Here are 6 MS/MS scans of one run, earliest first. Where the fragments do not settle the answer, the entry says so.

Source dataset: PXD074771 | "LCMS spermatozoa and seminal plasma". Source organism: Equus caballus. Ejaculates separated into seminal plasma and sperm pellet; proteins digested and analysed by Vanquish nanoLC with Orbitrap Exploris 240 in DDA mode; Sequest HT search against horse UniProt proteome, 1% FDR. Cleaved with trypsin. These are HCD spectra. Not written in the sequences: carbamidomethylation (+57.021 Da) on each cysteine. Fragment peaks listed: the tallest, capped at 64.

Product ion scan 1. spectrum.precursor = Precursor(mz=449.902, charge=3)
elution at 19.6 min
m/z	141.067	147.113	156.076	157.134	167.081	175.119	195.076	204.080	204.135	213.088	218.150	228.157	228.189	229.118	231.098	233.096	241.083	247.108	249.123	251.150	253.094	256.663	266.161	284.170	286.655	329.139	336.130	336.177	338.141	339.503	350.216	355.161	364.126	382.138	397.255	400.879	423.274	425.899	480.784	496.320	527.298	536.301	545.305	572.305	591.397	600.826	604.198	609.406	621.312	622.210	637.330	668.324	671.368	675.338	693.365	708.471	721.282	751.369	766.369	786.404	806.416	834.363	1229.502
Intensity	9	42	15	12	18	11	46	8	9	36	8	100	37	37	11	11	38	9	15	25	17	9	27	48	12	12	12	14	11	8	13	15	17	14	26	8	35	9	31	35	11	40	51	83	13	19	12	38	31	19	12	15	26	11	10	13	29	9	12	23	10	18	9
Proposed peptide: EEEDHVLVLHK
Confidence in the match: 0.99
Bonds covered: 9 of 10
From protein: Protein disulfide-isomerase (P4HB, F7B821)
Position in protein: 23-33
Peak identities: y1 (147.113) | y2 (284.170) | y3 (397.255) | y4 (496.320) | y5 (609.406) | y6 (708.471) | y7^2+ (423.274) | y8^2+ (480.784) | y9^2+ (545.305) | y2-H2O (266.161) | y9-H2O^2+ (536.301) | y10-H2O^2+ (600.826) | b2-H2O (241.083) | b5-H2O (622.210) | b6-H2O (721.282) | b7-H2O (834.363) | a2 (231.098) | internal HVL (350.216) | internal EDH-H2O (364.126) | internal EDH (382.138)

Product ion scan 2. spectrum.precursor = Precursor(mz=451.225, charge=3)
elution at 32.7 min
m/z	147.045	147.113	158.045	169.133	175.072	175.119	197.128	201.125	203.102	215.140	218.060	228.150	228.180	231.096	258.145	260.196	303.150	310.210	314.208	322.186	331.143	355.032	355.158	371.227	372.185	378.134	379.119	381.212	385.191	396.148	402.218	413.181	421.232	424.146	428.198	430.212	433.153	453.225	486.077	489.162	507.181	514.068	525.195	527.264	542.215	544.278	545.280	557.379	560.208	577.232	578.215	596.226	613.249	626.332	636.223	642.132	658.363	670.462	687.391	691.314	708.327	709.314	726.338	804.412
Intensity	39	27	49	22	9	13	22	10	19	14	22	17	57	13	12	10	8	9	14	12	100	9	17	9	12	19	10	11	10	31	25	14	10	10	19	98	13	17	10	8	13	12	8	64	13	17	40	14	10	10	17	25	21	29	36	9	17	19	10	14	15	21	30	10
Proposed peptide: CGLVPVLAENQK + an aluminium ion in place of three protons (+23.958 Da) (site open)
Confidence in the match: 0.90
From protein: Lactotransferrin (LTF, O77811)
Position in protein: 411-422
Peak identities: y1 (147.113) | y4 (542.215) | y5 (613.249) | y6 (726.338) | b2 (218.060) | b3 (331.143) | b4 (430.212) | b5 (527.264) | b6 (626.332) | y2-NH3 (258.145) | y3-NH3 (372.185) | y5-NH3 (596.226) | y6-H2O (708.327) | y6-NH3 (709.314) | y6-NH3^2+ (355.158) | a3 (303.150) | a4 (402.218) | internal VP-CO (169.133) | internal VP (197.128) | internal LVP (310.210)

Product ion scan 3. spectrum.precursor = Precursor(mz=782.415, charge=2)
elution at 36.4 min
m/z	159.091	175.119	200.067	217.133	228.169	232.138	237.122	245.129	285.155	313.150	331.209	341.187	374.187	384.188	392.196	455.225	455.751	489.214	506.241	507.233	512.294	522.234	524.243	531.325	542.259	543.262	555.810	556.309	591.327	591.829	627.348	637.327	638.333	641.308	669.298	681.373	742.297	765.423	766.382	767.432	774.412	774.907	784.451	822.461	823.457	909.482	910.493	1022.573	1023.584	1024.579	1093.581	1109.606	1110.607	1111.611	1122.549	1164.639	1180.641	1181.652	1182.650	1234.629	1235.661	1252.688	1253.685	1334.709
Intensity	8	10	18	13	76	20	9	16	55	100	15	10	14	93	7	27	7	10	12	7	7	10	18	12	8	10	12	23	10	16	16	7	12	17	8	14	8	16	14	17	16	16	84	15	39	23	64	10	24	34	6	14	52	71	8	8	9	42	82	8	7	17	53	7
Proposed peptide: (+27.99)-GNLAASLSGPHSIVGR
Confidence in the match: 0.85
Bonds covered: 11 of 15
From protein: Superoxide dismutase [Cu-Zn] (SOD3, A0A9L0SUY6)
Position in protein: 217-232
Peak identities: y1 (175.119) | y2 (232.138) | y3 (331.209) | y5 (531.325) | y8 (822.461) | y9 (909.482) | y10 (1022.573) | y11 (1109.606) | y12 (1180.641) | b2 (200.067) | b3 (313.150) | b4 (384.188) | b5 (455.225) | b6 (542.259) | b6-H2O (524.243) | b7-H2O (637.327) | a3 (285.155) | internal PHSIVG (591.327)

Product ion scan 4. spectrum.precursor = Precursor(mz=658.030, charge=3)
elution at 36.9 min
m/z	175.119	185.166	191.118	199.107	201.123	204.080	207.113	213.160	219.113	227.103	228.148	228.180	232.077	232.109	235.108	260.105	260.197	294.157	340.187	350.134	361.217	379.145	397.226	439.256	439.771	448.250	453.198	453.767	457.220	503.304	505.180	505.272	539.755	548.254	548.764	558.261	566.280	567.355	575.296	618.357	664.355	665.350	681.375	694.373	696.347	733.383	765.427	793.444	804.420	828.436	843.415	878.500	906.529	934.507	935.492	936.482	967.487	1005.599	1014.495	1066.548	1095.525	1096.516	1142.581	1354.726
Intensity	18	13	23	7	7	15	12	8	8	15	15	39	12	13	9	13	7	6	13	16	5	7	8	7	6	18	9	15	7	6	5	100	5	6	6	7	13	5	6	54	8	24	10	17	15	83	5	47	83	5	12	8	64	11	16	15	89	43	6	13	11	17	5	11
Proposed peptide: VLKPEPELVYADLGSSVR
Confidence in the match: 0.99
Bonds covered: 12 of 17
From protein: Polymeric immunoglobulin receptor (PIGR, A0A9L0T780)
Position in protein: 338-355
Peak identities: y1 (175.119) | y3 (361.217) | y4 (448.250) | y5 (505.272) | y6 (618.357) | y7 (733.383) | y8 (804.420) | y9 (967.487) | y10 (1066.548) | b2 (213.160) | b5 (567.355) | b7 (793.444) | b7^2+ (397.226) | b8 (906.529) | b8^2+ (453.767) | b9 (1005.599) | b9^2+ (503.304) | b12 (1354.726) | a2 (185.166) | internal PE-CO (199.107) | internal YA-CO (207.113) | internal PE (227.103) | internal YA (235.108) | internal PEL (340.187) | internal YAD (350.134) | internal PELV (439.256) | internal PEPE (453.198) | internal PEPEL (566.280) | internal PEPELV (665.350)

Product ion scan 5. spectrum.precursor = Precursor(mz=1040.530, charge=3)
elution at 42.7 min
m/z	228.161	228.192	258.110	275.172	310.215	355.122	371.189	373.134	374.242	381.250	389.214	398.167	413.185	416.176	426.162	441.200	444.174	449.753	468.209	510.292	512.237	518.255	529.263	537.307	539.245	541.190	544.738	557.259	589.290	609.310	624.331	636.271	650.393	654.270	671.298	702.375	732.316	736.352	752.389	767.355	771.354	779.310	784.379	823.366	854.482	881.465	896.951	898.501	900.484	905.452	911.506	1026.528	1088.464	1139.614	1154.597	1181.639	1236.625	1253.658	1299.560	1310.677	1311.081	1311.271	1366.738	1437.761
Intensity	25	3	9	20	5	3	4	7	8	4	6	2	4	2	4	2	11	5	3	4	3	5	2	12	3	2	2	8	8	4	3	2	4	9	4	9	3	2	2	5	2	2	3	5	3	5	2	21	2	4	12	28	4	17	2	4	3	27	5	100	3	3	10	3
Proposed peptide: GEADALNLDGGFIYVAGKCGLVPVLAENQK selected as M+1
Confidence in the match: 0.80
Could also be: GEADALN(+0.98)LDGGFIYVAGKCGLVPVLAENQK, probability 0.10
Deamidation and a 13C precursor both add about 1 Da.
From protein: Lactotransferrin (LTF, O77811)
Position in protein: 393-422
Peak identities for the first candidate: y2 (275.172) | y3 (389.214) | y4 (518.255) | y5 (589.290) | y6 (702.375) | y8 (898.501) | y8^2+ (449.753) | b3 (258.110) | b4 (373.134) | b5 (444.174) | b6 (557.259) | b7 (671.298) | b8 (784.379) | y8-NH3 (881.465) | y12-NH3 (1310.677) | y13-H2O (1437.761) | b4-H2O (355.122) | b5-H2O (426.162) | b6-H2O (539.245) | b7-NH3 (654.270) | b8-NH3 (767.355) | a5 (416.176) | a6 (529.263) | internal LVP (310.215) | internal ADAL (371.189) | internal PVLA (381.250) | internal PVLAE (510.292) | internal PVLAEN (624.331)

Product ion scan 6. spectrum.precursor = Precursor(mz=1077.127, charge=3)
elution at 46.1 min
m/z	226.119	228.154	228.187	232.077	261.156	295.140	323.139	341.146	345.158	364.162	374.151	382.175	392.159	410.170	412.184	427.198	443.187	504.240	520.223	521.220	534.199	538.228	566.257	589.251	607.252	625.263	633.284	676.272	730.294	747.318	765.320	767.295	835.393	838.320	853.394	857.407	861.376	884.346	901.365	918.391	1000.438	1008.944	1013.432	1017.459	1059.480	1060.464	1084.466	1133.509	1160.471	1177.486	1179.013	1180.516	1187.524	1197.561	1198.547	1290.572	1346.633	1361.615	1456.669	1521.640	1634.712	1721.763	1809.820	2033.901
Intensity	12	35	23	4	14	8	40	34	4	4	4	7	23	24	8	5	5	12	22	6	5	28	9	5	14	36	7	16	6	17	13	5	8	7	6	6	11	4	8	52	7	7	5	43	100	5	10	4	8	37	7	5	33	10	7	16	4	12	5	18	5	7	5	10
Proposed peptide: (+27.99)-FFSQSCAPGADPQSSLCALCVGNNENENK
Confidence in the match: 0.90
Bonds covered: 19 of 28
From protein: Lactotransferrin (LTF, O77811)
Position in protein: 492-520
Peak identities: y2 (261.156) | y4 (504.240) | y5 (633.284) | y6 (747.318) | y7 (861.376) | y8 (918.391) | y9 (1017.459) | y10 (1177.486) | y10^2+ (589.251) | y11 (1290.572) | y12 (1361.615) | y13 (1521.640) | y14 (1634.712) | y15 (1721.763) | y18 (2033.901) | y22^2+ (1187.524) | b2 (323.139) | b3 (410.170) | b4 (538.228) | b5 (625.263) | y6-NH3 (730.294) | y8-NH3 (901.365) | y9-NH3 (1000.438) | y10-NH3 (1160.471) | y18-NH3^2+ (1008.944) | y22-NH3^2+ (1179.013) | b3-H2O (392.159) | b4-H2O (520.223) | b5-H2O (607.252) | b7-H2O (838.320) | a2 (295.140) | a3 (382.175) | internal PQ (226.119) | internal CA (232.077) | internal DPQ (341.146) | internal LCA (345.158) | internal ADPQ (412.184) | internal PGADPQ (566.257)